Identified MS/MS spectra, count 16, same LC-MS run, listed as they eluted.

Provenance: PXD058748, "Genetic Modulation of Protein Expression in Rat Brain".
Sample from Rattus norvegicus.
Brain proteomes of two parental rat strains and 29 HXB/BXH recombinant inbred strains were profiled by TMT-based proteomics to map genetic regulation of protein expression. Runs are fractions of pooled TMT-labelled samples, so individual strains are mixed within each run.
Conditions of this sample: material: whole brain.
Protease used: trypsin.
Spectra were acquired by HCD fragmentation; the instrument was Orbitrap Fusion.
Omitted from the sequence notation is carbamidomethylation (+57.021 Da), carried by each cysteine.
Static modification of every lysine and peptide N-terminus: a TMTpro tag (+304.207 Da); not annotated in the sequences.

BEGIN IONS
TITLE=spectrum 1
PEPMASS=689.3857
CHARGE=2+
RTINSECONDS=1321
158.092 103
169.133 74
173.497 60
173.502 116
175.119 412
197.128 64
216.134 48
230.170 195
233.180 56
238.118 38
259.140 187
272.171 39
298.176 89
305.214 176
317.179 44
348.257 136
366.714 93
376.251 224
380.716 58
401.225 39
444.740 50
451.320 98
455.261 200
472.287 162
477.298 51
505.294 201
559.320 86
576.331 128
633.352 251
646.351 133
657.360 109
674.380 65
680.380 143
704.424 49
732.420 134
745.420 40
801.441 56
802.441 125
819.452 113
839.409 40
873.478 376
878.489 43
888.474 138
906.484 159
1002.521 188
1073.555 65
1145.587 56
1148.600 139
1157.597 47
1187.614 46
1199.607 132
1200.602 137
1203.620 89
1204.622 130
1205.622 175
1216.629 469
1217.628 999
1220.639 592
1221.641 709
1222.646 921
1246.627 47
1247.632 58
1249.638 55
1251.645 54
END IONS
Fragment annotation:
  175.12 y1 +R
  472.29 y4 +PVT
  559.32 y5 +S
  646.35 y6 +S
  745.42 y7 +V
  802.44 y8 +G
  873.48 y9 +A
  1002.52 y10 +E
  376.25 b1 +A
  505.29 b2 +E
  576.33 b3 +A
  633.35 b4 +G
  732.42 b5 +V
  819.45 b6 +S
  906.48 b7 +S
  158.09 y1-NH3
  259.14 y2-NH3
  455.26 y4-NH3
  801.44 b6-H2O
  888.47 b7-H2O
  348.26 a1
  477.30 a2
  704.42 a5
  878.49 a7
  680.38 parent-H2O 2+
  298.18 internal-PVT
  305.21 cleaved tag
Peptide call: AEAGVSSPVTR - confident, 99%
PTMs: only the fixed ones | Share of listed intensity explained: 40%

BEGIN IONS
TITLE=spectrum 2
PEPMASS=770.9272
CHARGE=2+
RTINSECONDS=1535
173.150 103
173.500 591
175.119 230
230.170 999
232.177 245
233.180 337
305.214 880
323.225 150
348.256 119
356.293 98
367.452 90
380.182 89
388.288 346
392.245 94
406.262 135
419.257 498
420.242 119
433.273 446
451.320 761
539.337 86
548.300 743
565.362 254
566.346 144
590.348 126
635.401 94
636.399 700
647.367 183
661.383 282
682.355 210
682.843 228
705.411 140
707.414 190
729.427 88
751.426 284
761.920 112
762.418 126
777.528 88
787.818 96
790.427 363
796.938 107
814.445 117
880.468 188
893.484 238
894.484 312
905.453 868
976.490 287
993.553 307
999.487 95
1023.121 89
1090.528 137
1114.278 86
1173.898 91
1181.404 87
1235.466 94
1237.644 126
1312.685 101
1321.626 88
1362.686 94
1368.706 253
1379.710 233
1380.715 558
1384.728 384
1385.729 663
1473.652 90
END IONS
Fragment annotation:
  451.32 y1 +K
  565.36 y2 +N
  636.40 y3 +A
  751.43 y4 +D
  880.47 y5 +E
  993.55 y6 +L
  433.27 b1 +Q
  548.30 b2 +D
  661.38 b3 +L
  790.43 b4 +E
  905.45 b5 +D
  976.49 b6 +A
  1090.53 b7 +N
  761.92 parent-H2O 2+
  762.42 parent-NH3 2+
  305.21 cleaved tag
Peptide call: QDLEDANK - confident, 99%
PTMs: only the fixed ones | Share of listed intensity explained: 41%

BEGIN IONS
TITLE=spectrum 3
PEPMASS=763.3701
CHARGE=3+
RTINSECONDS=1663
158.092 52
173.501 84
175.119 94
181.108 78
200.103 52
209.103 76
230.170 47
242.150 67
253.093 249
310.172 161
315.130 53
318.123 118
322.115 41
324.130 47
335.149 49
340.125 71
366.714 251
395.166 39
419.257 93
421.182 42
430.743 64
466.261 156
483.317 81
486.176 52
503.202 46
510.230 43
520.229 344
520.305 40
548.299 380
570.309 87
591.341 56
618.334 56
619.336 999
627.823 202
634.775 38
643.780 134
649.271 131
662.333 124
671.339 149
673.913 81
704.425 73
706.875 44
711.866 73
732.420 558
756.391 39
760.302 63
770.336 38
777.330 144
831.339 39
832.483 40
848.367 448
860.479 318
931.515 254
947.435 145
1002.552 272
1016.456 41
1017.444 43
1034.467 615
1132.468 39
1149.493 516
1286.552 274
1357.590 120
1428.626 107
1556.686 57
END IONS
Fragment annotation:
  175.12 y1 +R
  335.15 y2 +C
  520.23 y4 +GQ
  649.27 y5 +E
  777.33 y6 +Q
  848.37 y7 +A
  947.44 y8 +V
  1034.47 y9 +S
  1149.49 y10 +D
  1286.55 y11 +H
  643.78 y11 2+
  1357.59 y12 +A
  1428.63 y13 +A
  1556.69 y14 +Q
  419.26 b1 +N
  548.30 b2 +E
  619.34 b3 +A
  732.42 b4 +I
  860.48 b5 +Q
  931.52 b6 +A
  1002.55 b7 +A
  570.31 b8 2+ +H
  627.82 b9 2+ +D
  671.34 b10 2+ +S
  756.39 b12 2+ +VA
  158.09 y1-NH3
  318.12 y2-NH3
  503.20 y4-NH3
  760.30 y6-NH3
  831.34 y7-NH3
  1016.46 y9-H2O
  1017.44 y9-NH3
  1132.47 y10-NH3
  634.78 y11-H2O 2+
  770.34 y14-NH3 2+
  662.33 b10-H2O 2+
  711.87 b11-H2O 2+
  520.31 a2
  591.34 a3
  704.43 a4
  832.48 a5
  181.11 internal-AH-CO
  200.10 internal-QA
  209.10 internal-AH
  242.15 internal-IQ
  253.09 internal-HD
  315.13 internal-QEG
  322.12 internal-HDS-H2O
  324.13 internal-AHD
  340.13 internal-HDS
  395.17 internal-AAHD
Peptide call: NEAIQAAHDSVAQEGQCR - confident, 99%
PTMs: only the fixed ones | Share of listed intensity explained: 88%

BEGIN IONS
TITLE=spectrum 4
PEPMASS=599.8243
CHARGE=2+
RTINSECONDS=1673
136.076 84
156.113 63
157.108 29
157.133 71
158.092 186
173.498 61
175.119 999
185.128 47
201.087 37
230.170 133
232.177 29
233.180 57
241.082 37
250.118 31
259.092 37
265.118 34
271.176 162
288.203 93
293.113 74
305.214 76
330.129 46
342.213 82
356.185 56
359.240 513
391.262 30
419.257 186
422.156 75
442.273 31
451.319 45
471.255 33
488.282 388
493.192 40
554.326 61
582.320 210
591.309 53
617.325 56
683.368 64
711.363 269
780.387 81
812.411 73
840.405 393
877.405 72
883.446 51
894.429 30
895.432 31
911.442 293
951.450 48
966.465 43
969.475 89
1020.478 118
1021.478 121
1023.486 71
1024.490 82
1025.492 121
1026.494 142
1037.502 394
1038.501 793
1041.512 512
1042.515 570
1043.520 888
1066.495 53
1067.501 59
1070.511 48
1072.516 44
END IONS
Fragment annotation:
  175.12 y1 +R
  288.20 y2 +L
  359.24 y3 +A
  488.28 y4 +E
  617.33 y5 +E
  780.39 y6 +Y
  419.26 b1 +N
  582.32 b2 +Y
  711.36 b3 +E
  840.41 b4 +E
  911.44 b5 +A
  157.11 y1-H2O
  158.09 y1-NH3
  271.18 y2-NH3
  342.21 y3-NH3
  471.26 y4-NH3
  391.26 a1
  554.33 a2
  683.37 a3
  812.41 a4
  883.45 a5
  591.31 parent-NH3 2+
  157.13 internal-AL-CO
  185.13 internal-AL
  201.09 internal-EA
  241.08 internal-EE-H2O
  259.09 internal-EE
  265.12 internal-YE-CO
  293.11 internal-YE
  330.13 internal-EEA
  422.16 internal-YEE
  493.19 internal-YEEA
  136.08 imm Y
  305.21 cleaved tag
Peptide call: NYEEALR - confident, 99%
PTMs: only the fixed ones | Share of listed intensity explained: 51%

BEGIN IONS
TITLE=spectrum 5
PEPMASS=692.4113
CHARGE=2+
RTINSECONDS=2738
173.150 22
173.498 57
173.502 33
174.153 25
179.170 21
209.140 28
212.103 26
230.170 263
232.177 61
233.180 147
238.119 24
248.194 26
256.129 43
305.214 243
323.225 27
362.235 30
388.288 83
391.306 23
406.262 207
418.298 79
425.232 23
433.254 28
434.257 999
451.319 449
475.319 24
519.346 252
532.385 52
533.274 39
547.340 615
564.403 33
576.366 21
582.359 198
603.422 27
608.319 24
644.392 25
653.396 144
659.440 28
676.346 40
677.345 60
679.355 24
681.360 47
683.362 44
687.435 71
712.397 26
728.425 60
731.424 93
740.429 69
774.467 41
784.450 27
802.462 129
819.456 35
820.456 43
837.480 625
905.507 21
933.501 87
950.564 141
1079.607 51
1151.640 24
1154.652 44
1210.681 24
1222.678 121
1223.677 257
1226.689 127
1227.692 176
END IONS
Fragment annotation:
  451.32 y1 +K
  582.36 y2 +M
  653.40 y3 +A
  740.43 y4 +S
  837.48 y5 +P
  950.56 y6 +L
  434.26 b1 +E
  547.34 b2 +L
  644.39 b3 +P
  731.42 b4 +S
  802.46 b5 +A
  933.50 b6 +M
  820.46 y5-NH3
  784.45 b5-H2O
  406.26 a1
  519.35 a2
  774.47 a5
  905.51 a6
  238.12 internal-PSA-H2O
  256.13 internal-PSA
  305.21 cleaved tag
Peptide call: ELPSAMK - confident, 99%
PTMs: only the fixed ones | Share of listed intensity explained: 64%

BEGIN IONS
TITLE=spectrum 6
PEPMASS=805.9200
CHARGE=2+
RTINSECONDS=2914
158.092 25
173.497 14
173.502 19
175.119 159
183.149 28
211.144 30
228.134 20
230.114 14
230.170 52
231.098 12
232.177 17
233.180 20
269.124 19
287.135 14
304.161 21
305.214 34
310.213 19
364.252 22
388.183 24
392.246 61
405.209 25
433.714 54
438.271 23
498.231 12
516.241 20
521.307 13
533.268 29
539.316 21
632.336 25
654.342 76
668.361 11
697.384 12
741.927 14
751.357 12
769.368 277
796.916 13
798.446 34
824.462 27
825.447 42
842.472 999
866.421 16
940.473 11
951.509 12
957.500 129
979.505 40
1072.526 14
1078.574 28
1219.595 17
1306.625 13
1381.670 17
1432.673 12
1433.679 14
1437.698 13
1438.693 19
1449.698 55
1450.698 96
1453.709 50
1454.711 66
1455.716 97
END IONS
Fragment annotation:
  175.12 y1 +R
  304.16 y2 +E
  405.21 y3 +T
  533.27 y4 +Q
  632.34 y5 +V
  842.47 y7 +PI
  957.50 y8 +D
  1072.53 y9 +D
  1219.60 y10 +F
  392.25 b1 +S
  539.32 b2 +F
  654.34 b3 +D
  769.37 b4 +D
  866.42 b5 +P
  979.51 b6 +I
  1078.57 b7 +V
  158.09 y1-NH3
  287.14 y2-NH3
  388.18 y3-NH3
  516.24 y4-NH3
  824.46 y7-H2O
  825.45 y7-NH3
  940.47 y8-NH3
  521.31 b2-H2O
  751.36 b4-H2O
  364.25 a1
  951.51 a6
  796.92 parent-H2O 2+
  183.15 internal-PI-CO
  211.14 internal-PI
  228.13 internal-VQ
  230.11 internal-QT
  231.10 internal-TE
  310.21 internal-PIV
  438.27 internal-PIVQ
  668.36 internal-PIVQTE
  305.21 cleaved tag
Peptide call: SFDDPIVQTER - confident, 99%
PTMs: only the fixed ones | Share of listed intensity explained: 77%

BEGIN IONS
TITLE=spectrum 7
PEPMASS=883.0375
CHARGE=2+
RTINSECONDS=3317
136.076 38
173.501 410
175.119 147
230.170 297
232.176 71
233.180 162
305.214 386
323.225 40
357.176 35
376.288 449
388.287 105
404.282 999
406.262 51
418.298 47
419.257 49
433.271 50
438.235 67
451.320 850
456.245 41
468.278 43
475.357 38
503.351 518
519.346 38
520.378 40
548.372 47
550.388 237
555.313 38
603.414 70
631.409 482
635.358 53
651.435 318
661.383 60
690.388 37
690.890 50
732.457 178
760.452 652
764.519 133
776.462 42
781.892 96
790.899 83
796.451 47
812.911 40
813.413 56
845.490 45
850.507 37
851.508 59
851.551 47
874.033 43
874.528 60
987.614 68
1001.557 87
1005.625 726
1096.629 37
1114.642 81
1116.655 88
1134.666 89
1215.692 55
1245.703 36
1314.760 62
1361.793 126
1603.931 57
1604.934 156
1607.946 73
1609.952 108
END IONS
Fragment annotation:
  451.32 y1 +K
  550.39 y2 +V
  651.44 y3 +T
  764.52 y4 +L
  851.55 y5 +S
  1005.63 y7 +PG
  1134.67 y8 +E
  1361.79 y10 +VQ
  404.28 b1 +V
  503.35 b2 +V
  631.41 b3 +Q
  760.45 b4 +E
  1001.56 b7 +PGS
  1114.64 b8 +L
  1215.69 b9 +T
  1314.76 b10 +V
  987.61 y7-H2O
  1116.66 y8-H2O
  1245.70 y9-NH3
  1096.63 b8-H2O
  376.29 a1
  475.36 a2
  603.41 a3
  732.46 a4
  874.03 parent-H2O 2+
  874.53 parent-NH3 2+
  357.18 internal-VQE
  456.25 internal-PGSLT
  555.31 internal-PGSLTV
  305.21 cleaved tag
Peptide call: VVQEPGSLTVK - confident, 99%
PTMs: only the fixed ones | Share of listed intensity explained: 72%

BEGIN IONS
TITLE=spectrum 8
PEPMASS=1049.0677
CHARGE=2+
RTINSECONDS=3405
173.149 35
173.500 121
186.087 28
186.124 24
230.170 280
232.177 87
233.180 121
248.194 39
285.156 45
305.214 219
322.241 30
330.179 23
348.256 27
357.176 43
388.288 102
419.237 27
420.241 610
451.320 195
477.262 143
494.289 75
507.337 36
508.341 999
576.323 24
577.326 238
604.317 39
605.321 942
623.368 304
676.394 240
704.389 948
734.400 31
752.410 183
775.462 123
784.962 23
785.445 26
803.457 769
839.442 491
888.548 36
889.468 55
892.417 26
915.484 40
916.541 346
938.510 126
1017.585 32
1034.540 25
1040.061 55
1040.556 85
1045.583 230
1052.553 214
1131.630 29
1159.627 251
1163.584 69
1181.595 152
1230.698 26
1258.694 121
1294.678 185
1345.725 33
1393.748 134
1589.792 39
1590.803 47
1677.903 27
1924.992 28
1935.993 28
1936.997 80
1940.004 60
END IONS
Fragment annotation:
  451.32 y1 +K
  508.34 y2 +G
  623.37 y3 +D
  752.41 y4 +E
  839.44 y5 +S
  938.51 y6 +V
  1052.55 y7 +N
  1181.60 y8 +E
  1294.68 y9 +L
  1393.75 y10 +V
  1677.90 y13 +GQV
  420.24 b1 +D
  477.26 b2 +G
  605.32 b3 +Q
  704.39 b4 +V
  803.46 b5 +V
  916.54 b6 +L
  1045.58 b7 +E
  1159.63 b8 +N
  1258.69 b9 +V
  1345.73 b10 +S
  1589.79 b12 +ED
  734.40 y4-H2O
  1034.54 y7-H2O
  1163.58 y8-H2O
  785.45 b5-H2O
  577.33 a3
  676.39 a4
  775.46 a5
  888.55 a6
  1017.59 a7
  1131.63 a8
  1230.70 a9
  1040.06 parent-H2O 2+
  1040.56 parent-NH3 2+
  186.09 internal-GQ
  285.16 internal-GQV
  357.18 internal-LEN
  305.21 cleaved tag
  1590.80 b12 isotope
Peptide call: DGQVVLENVSEDGK - confident, 99%
PTMs: only the fixed ones | Share of listed intensity explained: 86%

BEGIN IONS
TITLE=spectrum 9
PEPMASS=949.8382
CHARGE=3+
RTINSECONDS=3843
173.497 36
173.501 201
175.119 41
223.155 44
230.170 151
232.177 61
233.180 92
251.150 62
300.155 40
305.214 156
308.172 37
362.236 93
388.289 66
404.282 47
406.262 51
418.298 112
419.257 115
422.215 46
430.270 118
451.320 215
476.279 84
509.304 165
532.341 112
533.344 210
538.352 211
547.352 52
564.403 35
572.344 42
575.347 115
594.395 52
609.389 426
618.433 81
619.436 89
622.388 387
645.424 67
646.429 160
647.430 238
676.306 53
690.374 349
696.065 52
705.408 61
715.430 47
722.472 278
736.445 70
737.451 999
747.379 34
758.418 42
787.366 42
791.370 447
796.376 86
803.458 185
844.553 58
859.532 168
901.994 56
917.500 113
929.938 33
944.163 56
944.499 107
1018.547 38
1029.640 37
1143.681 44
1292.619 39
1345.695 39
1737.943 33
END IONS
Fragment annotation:
  451.32 y1 +K
  538.35 y2 +S
  609.39 y3 +A
  722.47 y4 +L
  859.53 y5 +H
  430.27 y5 2+
  1029.64 y7 +GL
  1143.68 y8 +N
  572.34 y8 2+
  419.26 b1 +N
  476.28 b2 +G
  575.35 b3 +V
  690.37 b4 +D
  803.46 b5 +I
  917.50 b6 +N
  1018.55 b7 +T
  1292.62 b9 +CN
  705.41 y11-H2O 2+
  547.35 a3
  944.16 parent-NH3 3+
  308.17 internal-GLH
  422.22 internal-NGLH
  305.21 cleaved tag
  944.50 parent-NH3 3+ isotope
Peptide call: NGVDINTCNQNGLNGLHLASK - confident, 99%
PTMs: only the fixed ones | Share of listed intensity explained: 39%

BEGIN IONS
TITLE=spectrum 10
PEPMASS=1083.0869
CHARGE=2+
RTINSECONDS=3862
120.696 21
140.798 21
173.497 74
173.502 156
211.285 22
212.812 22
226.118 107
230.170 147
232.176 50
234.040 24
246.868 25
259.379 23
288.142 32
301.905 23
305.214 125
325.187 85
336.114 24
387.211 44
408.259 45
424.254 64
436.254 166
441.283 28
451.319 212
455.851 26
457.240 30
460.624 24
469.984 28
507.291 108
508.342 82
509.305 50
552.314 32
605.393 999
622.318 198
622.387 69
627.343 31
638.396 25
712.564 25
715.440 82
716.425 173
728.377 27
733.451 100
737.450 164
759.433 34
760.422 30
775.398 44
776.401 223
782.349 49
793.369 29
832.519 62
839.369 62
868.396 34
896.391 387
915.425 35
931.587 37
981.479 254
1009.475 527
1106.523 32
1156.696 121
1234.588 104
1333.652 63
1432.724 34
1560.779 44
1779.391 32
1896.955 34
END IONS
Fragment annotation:
  451.32 y1 +K
  508.34 y2 +G
  605.39 y3 +P
  733.45 y4 +Q
  832.52 y5 +V
  931.59 y6 +V
  1156.70 y8 +PQ
  436.25 b1 +M
  507.29 b2 +A
  622.32 b3 +D
  782.35 b4 +C
  839.37 b5 +G
  896.39 b6 +G
  1009.48 b7 +L
  1106.52 b8 +P
  1234.59 b9 +Q
  1333.65 b10 +V
  1432.72 b11 +V
  1560.78 b12 +Q
  715.44 y4-H2O
  716.43 y4-NH3
  408.26 a1
  868.40 a6
  981.48 a7
  226.12 internal-PQ
  325.19 internal-PQV
  424.25 internal-PQVV
  552.31 internal-PQVVQ
  305.21 cleaved tag
Peptide call: MADCGGLPQVVQPGK - confident, 99%
PTMs: only the fixed ones | Share of listed intensity explained: 72%

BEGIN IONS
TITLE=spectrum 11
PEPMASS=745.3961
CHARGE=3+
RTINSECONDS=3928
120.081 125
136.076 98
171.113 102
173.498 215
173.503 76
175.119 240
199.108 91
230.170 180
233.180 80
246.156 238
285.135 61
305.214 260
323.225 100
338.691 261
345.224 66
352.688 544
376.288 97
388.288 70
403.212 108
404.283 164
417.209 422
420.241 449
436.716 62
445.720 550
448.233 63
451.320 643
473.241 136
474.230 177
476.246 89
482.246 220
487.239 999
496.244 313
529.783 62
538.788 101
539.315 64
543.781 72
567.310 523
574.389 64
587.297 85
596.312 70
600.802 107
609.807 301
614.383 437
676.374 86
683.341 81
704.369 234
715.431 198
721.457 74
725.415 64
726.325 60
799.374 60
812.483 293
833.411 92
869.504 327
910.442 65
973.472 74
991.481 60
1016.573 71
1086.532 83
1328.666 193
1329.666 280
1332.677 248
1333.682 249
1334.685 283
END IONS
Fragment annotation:
  451.32 y1 +K
  614.38 y2 +Y
  715.43 y3 +T
  812.48 y4 +P
  869.50 y5 +G
  1016.57 y6 +F
  420.24 b1 +D
  567.31 b2 +F
  704.37 b3 +H
  352.69 b3 2+
  833.41 b4 +E
  417.21 b4 2+
  445.72 b5 2+ +G
  991.48 b6 +T
  496.24 b6 2+
  609.81 b8 2+ +IN
  683.34 b9 2+ +F
  436.72 b5-H2O 2+
  973.47 b6-H2O
  487.24 b6-H2O 2+
  543.78 b7-H2O 2+
  600.80 b8-H2O 2+
  539.32 a2
  676.37 a3
  171.11 internal-PT-CO
  199.11 internal-PT
  285.14 internal-FH
  120.08 imm F
  136.08 imm Y
  305.21 cleaved tag
Peptide call: DFHEGTINFGPTYK - confident, 99%
PTMs: only the fixed ones | Share of listed intensity explained: 63%

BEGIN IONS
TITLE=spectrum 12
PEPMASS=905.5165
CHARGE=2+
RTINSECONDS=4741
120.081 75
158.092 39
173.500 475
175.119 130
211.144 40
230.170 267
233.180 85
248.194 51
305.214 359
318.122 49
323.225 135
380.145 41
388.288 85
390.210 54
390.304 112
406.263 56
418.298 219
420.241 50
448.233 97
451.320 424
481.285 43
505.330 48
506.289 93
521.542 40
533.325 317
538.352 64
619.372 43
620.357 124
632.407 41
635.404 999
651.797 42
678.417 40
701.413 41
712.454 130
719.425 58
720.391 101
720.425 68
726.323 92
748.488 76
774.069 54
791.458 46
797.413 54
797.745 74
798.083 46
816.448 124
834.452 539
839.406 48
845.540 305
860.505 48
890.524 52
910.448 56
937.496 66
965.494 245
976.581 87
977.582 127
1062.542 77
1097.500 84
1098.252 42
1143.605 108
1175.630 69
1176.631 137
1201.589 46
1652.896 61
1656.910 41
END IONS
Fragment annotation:
  451.32 y1 +K
  538.35 y2 +S
  635.40 y3 +P
  748.49 y4 +L
  845.54 y5 +P
  976.58 y6 +M
  418.30 b1 +L
  533.33 b2 +D
  620.36 b3 +S
  719.43 b4 +V
  834.45 b5 +D
  965.49 b6 +M
  1062.54 b7 +P
  1175.63 b8 +L
  701.41 b4-H2O
  816.45 b5-H2O
  390.30 a1
  505.33 a2
  937.50 a6
  211.14 internal-PL
  305.21 cleaved tag
Peptide call: LDSVDMPLPSK - confident, 99%
PTMs: only the fixed ones | Share of listed intensity explained: 55%

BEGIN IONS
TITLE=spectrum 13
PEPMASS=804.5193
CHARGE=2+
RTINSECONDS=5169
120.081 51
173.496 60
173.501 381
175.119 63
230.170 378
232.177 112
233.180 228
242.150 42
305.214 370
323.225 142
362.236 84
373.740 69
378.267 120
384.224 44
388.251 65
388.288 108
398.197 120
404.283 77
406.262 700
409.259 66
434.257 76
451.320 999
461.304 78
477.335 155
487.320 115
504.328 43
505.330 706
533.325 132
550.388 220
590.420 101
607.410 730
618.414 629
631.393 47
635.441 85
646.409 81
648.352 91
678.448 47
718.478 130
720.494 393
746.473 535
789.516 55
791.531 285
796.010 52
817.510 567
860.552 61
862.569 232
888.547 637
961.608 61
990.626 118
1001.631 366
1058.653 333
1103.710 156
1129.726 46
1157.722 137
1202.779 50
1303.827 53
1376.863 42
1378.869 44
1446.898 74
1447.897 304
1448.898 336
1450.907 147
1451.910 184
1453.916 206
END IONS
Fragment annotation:
  451.32 y1 +K
  550.39 y2 +V
  607.41 y3 +G
  720.49 y4 +L
  791.53 y5 +A
  862.57 y6 +A
  990.63 y7 +Q
  1103.71 y8 +L
  1202.78 y9 +V
  406.26 b1 +T
  505.33 b2 +V
  618.41 b3 +L
  746.47 b4 +Q
  817.51 b5 +A
  888.55 b6 +A
  1001.63 b7 +L
  1058.65 b8 +G
  1157.72 b9 +V
  487.32 b2-H2O
  378.27 a1
  477.34 a2
  590.42 a3
  718.48 a4
  789.52 a5
  860.55 a6
  1129.73 a9
  796.01 parent-NH3 2+
  242.15 internal-LQ
  384.22 internal-LQAA
  305.21 cleaved tag
Peptide call: TVLQAALGVK - confident, 99%
PTMs: only the fixed ones | Share of listed intensity explained: 69%

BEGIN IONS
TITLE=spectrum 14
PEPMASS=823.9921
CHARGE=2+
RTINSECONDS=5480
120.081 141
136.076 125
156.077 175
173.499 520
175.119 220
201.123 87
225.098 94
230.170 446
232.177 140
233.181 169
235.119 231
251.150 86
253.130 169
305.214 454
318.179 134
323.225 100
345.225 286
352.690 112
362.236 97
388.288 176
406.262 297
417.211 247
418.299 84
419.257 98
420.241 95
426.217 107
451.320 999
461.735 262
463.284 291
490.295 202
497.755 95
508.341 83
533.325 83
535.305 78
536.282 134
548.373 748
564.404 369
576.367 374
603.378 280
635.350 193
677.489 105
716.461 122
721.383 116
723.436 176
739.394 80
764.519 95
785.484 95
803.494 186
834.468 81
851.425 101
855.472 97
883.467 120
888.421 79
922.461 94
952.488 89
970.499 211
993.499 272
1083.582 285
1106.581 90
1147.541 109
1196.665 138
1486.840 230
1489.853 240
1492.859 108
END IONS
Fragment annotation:
  451.32 y1 +K
  564.40 y2 +I
  677.49 y3 +L
  764.52 y4 +S
  406.26 b1 +T
  463.28 b2 +G
  576.37 b3 +L
  723.44 b4 +F
  883.47 b5 +C
  970.50 b6 +S
  1083.58 b7 +L
  1196.67 b8 +I
  952.49 b6-H2O
  548.37 a3
  855.47 a5
  318.18 internal-GLF
  120.08 imm F
  305.21 cleaved tag
Peptide call: TGLFCSLIK - confident, 99%
PTMs: only the fixed ones | Share of listed intensity explained: 41%

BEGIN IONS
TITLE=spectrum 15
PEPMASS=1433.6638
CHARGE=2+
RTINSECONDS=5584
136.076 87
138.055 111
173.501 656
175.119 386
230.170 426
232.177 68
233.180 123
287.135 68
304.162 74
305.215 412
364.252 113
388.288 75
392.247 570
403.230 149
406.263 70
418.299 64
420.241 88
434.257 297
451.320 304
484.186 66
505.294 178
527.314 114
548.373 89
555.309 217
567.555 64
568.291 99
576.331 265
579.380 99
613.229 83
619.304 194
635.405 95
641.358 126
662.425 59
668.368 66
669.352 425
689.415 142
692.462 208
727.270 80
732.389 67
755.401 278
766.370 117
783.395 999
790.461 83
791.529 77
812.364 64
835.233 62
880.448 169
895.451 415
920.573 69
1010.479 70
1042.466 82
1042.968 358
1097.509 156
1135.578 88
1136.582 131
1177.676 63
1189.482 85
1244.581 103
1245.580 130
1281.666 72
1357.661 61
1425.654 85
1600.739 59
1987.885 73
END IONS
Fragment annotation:
  175.12 y1 +R
  304.16 y2 +E
  403.23 y3 +V
  619.30 y5 +SE
  732.39 y6 +I
  895.45 y7 +Y
  1010.48 y8 +D
  1097.51 y9 +S
  1244.58 y10 +F
  1357.66 y11 +L
  1600.74 y13 +EN
  1042.47 y17 2+
  392.25 b1 +S
  555.31 b2 +Y
  669.35 b3 +N
  783.40 b4 +N
  880.45 b5 +P
  287.14 y2-NH3
  766.37 b4-NH3
  364.25 a1
  527.31 a2
  641.36 a3
  755.40 a4
  484.19 internal-PPCE
  613.23 internal-PPCEE
  727.27 internal-PPCEEN
  136.08 imm Y
  305.22 cleaved tag
  1245.58 y10 isotope
Peptide call: SYNNPPCEENLFSDYISEVER - confident, 99%
PTMs: only the fixed ones | Share of listed intensity explained: 54%
Another precursor seems to contribute: EAALTSEEVGADLEQVEVLQK (2+, m/z 1433.78): y1 451.32, b2 505.29, b3 576.33, y2 579.38, b4 689.42, y3 692.46, b5 790.46, y4 791.53, y5 920.57, b8 1135.58

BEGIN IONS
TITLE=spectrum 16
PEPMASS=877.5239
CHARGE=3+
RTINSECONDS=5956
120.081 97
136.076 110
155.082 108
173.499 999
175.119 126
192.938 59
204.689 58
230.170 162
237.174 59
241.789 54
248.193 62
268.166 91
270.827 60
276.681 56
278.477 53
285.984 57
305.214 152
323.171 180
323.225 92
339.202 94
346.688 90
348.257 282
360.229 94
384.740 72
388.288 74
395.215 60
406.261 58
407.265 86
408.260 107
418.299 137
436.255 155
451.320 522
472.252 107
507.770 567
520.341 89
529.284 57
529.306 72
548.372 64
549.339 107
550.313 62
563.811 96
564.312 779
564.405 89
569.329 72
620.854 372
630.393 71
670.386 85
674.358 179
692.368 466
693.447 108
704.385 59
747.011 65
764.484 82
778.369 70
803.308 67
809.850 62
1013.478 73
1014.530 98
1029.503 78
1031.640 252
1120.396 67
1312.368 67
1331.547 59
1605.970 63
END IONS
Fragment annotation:
  451.32 y1 +K
  564.41 y2 +I
  693.45 y3 +E
  764.48 y4 +A
  1031.64 y7 +PGL
  529.31 b2 +HS
  692.37 b3 +Y
  346.69 b3 2+
  395.22 b4 2+ +P
  472.25 b6 2+ +PG
  1014.53 b7 +A
  507.77 b7 2+
  564.31 b8 2+ +I
  620.85 b9 2+ +L
  670.39 b10 2+ +V
  674.36 b3-H2O
  155.08 internal-PG
  268.17 internal-LPG
  323.17 internal-PPGA
  339.20 internal-PGAI
  360.23 internal-LVF
  436.26 internal-PPGAI
  549.34 internal-PPGAIL
  120.08 imm F
  136.08 imm Y
  305.21 cleaved tag
Peptide call: HSYPPGAILVFLPGLAEIK - confident, 99%
PTMs: only the fixed ones | Share of listed intensity explained: 56%